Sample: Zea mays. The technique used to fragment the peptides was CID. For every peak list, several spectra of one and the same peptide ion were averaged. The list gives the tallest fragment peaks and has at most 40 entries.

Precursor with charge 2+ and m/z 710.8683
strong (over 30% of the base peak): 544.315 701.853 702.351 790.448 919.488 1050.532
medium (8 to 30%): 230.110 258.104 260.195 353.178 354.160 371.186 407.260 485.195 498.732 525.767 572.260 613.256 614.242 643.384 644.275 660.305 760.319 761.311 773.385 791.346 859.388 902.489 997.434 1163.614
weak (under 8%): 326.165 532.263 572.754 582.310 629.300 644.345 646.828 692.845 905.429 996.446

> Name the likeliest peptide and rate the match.
QEIMEFVHFLK
Conf.: 0.99

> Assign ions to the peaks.
260.20: y2, 407.26: y3, 544.32: y4, 643.38: y5, 790.45: y6, 919.49: y7, 1050.53: y8, 525.77: y8++, 1163.61: y9, 582.31: y9++, 646.83: y10++, 258.10: b2, 371.19: b3, 353.18: b3-H2O, 354.16: b3-NH3, 485.20: b4-NH3, 613.26: b5-H2O, 614.24: b5-NH3, 760.32: b6-H2O, 761.31: b6-NH3, 859.39: b7-H2O, 996.45: b8-H2O, 997.43: b8-NH3, 498.73: b8-H2O++, 572.26: b9-H2O++, 572.75: b9-NH3++, 629.30: b10-NH3++, 230.11: a2, 701.85: prec-H2O++, 702.35: prec-NH3++

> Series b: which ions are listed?
b2 and b3.

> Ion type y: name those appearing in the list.
y2, y3, y4, y5, y6, y7, y8, y9 and y10.

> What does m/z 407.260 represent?
You are looking at y3 at m/z 407.260, which corresponds to the last 3 residues (FLK), charge 1+.